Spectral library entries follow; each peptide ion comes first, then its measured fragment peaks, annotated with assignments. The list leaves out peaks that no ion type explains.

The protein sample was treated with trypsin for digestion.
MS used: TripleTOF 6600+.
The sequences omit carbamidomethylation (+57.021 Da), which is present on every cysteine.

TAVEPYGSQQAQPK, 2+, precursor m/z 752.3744
(173.090, 3) = b2+
(244.163, 7) = y2+
(272.165, 11) = b3+
(401.208, 21) = b4+
(443.261, 7) = y4+
(552.282, 21) = y10++
(699.375, 4) = y6+
(843.430, 11) = y8+
(933.414, 3) = b9+
(1006.503, 14) = y9+
(1103.550, 100) = y10+
(1232.606, 4) = y11+
Assignment confidence: confident, 99%